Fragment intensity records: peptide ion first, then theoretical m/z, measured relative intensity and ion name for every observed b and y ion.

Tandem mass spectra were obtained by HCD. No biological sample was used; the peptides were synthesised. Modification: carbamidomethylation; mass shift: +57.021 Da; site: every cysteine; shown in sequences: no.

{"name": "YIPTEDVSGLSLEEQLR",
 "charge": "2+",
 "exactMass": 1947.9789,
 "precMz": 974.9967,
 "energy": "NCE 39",
 "mz": [175.119, 277.155, 288.203, 416.262, 545.304, 674.347, 787.431, 874.463, 987.547, 1044.568, 1131.600, 1230.669, 1345.696, 1474.738, 1575.786, 1672.839],
 "intensity": [29, 5, 8, 20, 27, 12, 15, 46, 15, 49, 100, 38, 25, 17, 14, 14],
 "ion": ["y1", "b2", "y2", "y3", "y4", "y5", "y6", "y7", "y8", "y9", "y10", "y11", "y12", "y13", "y14", "y15"]}

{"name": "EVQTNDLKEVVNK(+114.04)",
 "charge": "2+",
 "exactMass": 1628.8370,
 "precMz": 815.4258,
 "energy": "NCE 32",
 "mz": [229.118, 261.156, 357.177, 375.199, 458.225, 474.267, 573.336, 687.294, 702.378, 830.473, 928.473, 943.557, 1057.516, 1058.584, 1156.584, 1172.627, 1255.653, 1273.675, 1369.696, 1401.733],
 "intensity": [14, 100, 22, 87, 6, 25, 6, 6, 6, 17, 7, 13, 22, 18, 23, 14, 17, 23, 8, 3],
 "ion": ["b2", "y1", "b3", "y2", "b4", "y3", "y4", "b6", "y5", "y6", "b8", "y7", "b9", "y8", "b10", "y9", "b11", "y10", "b12", "y11"]}

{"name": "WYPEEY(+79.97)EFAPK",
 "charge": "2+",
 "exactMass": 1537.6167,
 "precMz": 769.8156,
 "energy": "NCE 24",
 "mz": [244.166, 350.150, 595.244, 676.776, 834.343, 963.386, 1189.481],
 "intensity": [4, 10, 100, 6, 2, 2, 39],
 "ion": ["y2", "b2", "y9++", "y10++", "y6", "y7", "y9"]}

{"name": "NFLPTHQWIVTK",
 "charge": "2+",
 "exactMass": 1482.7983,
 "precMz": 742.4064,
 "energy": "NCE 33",
 "mz": [147.113, 248.160, 262.119, 347.229, 375.203, 456.259, 460.313, 506.782, 555.309, 611.851, 646.392, 710.362, 774.451, 838.421, 911.510, 1012.557, 1024.500, 1109.610, 1137.584, 1222.694, 1236.652],
 "intensity": [18, 32, 82, 17, 48, 3, 4, 5, 32, 9, 13, 3, 12, 5, 14, 4, 5, 100, 8, 10, 3],
 "ion": ["y1", "y2", "b2", "y3", "b3", "y7++", "y4", "y8++", "y9++", "y10++", "y5", "b6", "y6", "b7", "y7", "y8", "b8", "y9", "b9", "y10", "b10"]}

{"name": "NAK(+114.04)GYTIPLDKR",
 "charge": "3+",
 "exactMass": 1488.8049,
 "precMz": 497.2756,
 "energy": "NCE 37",
 "mz": [175.119, 186.087, 303.214, 314.692, 418.241, 428.225, 485.247, 531.325, 628.378, 648.310, 741.462, 749.358, 842.509, 1005.573, 1062.594],
 "intensity": [18, 3, 80, 31, 14, 10, 2, 16, 100, 3, 4, 8, 4, 1, 3],
 "ion": ["y1", "b2", "y2", "y5++", "y3", "b3", "b4", "y4", "y5", "b5", "y6", "b6", "y7", "y8", "y9"]}

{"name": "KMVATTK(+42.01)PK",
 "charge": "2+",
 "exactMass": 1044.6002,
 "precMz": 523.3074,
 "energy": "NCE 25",
 "mz": [147.113, 244.166, 260.143, 359.211, 393.740, 414.271, 430.248, 459.260, 616.366, 632.344, 687.404, 786.472, 802.449, 899.502, 917.512],
 "intensity": [1, 21, 20, 17, 1, 5, 9, 2, 23, 1, 57, 100, 16, 4, 98],
 "ion": ["y1", "y2", "b2", "b3", "y7++", "y3", "b4", "y8++", "y5", "b6", "y6", "y7", "b7", "b8", "y8"]}

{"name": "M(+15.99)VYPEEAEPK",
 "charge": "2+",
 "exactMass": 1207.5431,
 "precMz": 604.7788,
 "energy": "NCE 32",
 "mz": [147.113, 244.166, 247.111, 373.208, 400.195, 410.174, 444.245, 481.727, 573.288, 702.330, 799.383, 962.447, 1061.515],
 "intensity": [3, 40, 59, 3, 18, 59, 10, 8, 14, 6, 100, 49, 4],
 "ion": ["y1", "y2", "b2", "y3", "y7++", "b3", "y4", "y8++", "y5", "y6", "y7", "y8", "y9"]}

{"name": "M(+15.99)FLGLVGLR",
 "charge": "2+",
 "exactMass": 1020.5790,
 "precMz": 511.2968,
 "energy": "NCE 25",
 "mz": [175.119, 288.203, 295.111, 345.224, 408.195, 444.293, 465.217, 557.377, 578.301, 614.398, 677.369, 727.482, 874.551],
 "intensity": [3, 1, 48, 20, 42, 23, 4, 9, 4, 100, 3, 68, 10],
 "ion": ["y1", "y2", "b2", "y3", "b3", "y4", "b4", "y5", "b5", "y6", "b6", "y7", "y8"]}

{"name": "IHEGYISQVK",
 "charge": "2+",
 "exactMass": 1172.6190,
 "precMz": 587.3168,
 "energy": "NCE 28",
 "mz": [147.113, 246.181, 251.150, 374.240, 380.193, 437.214, 461.272, 530.775, 574.356, 600.278, 713.362, 737.419, 794.441, 800.394, 923.483, 928.452, 1027.521, 1060.542],
 "intensity": [6, 4, 59, 2, 20, 2, 7, 100, 5, 5, 4, 3, 25, 1, 63, 4, 3, 2],
 "ion": ["y1", "y2", "b2", "y3", "b3", "b4", "y4", "y9++", "y5", "b5", "b6", "y6", "y7", "b7", "y8", "b8", "b9", "y9"]}

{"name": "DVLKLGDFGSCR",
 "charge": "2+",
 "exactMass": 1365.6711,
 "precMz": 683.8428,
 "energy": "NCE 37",
 "mz": [175.119, 215.103, 328.187, 335.150, 422.182, 456.282, 479.203, 520.253, 569.366, 576.795, 626.271, 741.298, 798.320, 911.404, 1039.499, 1152.583],
 "intensity": [16, 67, 8, 4, 3, 1, 11, 18, 12, 3, 100, 11, 79, 86, 26, 8],
 "ion": ["y1", "b2", "b3", "y2", "y3", "b4", "y4", "y9++", "b5", "y10++", "y5", "y6", "y7", "y8", "y9", "y10"]}

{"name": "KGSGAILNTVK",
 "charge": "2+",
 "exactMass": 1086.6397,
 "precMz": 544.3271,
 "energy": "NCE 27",
 "mz": [147.113, 186.124, 246.181, 273.156, 314.195, 330.177, 347.229, 371.216, 401.214, 421.740, 461.272, 471.274, 514.298, 574.356, 627.382, 687.440, 741.425, 758.477, 815.499, 842.473, 902.531, 941.541, 959.552],
 "intensity": [63, 18, 23, 6, 2, 3, 10, 6, 9, 31, 15, 3, 20, 23, 14, 16, 15, 7, 14, 38, 28, 41, 100],
 "ion": ["y1", "b2", "y2", "b3", "b7++", "b4", "y3", "b8++", "b5", "b9++", "y4", "b10++", "b6", "y5", "b7", "y6", "b8", "y7", "y8", "b9", "y9", "b10", "y10"]}

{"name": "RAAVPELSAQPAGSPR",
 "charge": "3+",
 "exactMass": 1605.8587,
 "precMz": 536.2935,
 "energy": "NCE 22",
 "mz": [272.172, 292.661, 312.677, 356.690, 359.204, 369.219, 392.209, 398.251, 412.735, 416.225, 435.725, 448.253, 487.262, 492.267, 512.283, 560.809, 584.315, 605.315, 624.346, 712.374, 737.430, 783.411, 824.462, 870.443, 895.500, 1023.558],
 "intensity": [2, 45, 2, 4, 1, 14, 2, 15, 20, 5, 2, 8, 4, 1, 10, 2, 100, 2, 16, 11, 14, 3, 9, 3, 7, 10],
 "ion": ["y2", "y6++", "b6++", "y7++", "y3", "b7++", "y8++", "b4", "b8++", "y4", "y9++", "b9++", "y5", "y10++", "b10++", "b11++", "y6", "y12++", "b6", "y7", "b7", "y8", "b8", "y9", "b9", "b10"]}

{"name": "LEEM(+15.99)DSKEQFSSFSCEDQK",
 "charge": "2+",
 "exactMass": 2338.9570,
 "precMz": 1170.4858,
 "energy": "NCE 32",
 "mz": [243.134, 275.171, 372.177, 390.198, 519.241, 634.239, 679.272, 766.304, 849.366, 853.870, 913.372, 984.901, 1000.404, 1049.422, 1087.436, 1106.467, 1234.505, 1491.606],
 "intensity": [30, 100, 12, 42, 14, 18, 48, 64, 12, 20, 36, 14, 20, 18, 76, 20, 38, 14],
 "ion": ["b2", "y2", "b3", "y3", "y4", "b5", "y5", "y6", "b7", "y14++", "y7", "y16++", "y8", "y17++", "y9", "b9", "y10", "y12"]}

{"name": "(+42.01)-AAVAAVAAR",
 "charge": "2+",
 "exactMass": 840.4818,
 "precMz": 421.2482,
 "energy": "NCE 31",
 "mz": [175.119, 185.092, 246.156, 284.160, 317.193, 355.198, 416.262, 426.235, 487.299, 558.336, 657.404, 728.441],
 "intensity": [13, 26, 4, 31, 10, 14, 19, 5, 45, 100, 11, 4],
 "ion": ["y1", "b2", "y2", "b3", "y3", "b4", "y4", "b5", "y5", "y6", "y7", "y8"]}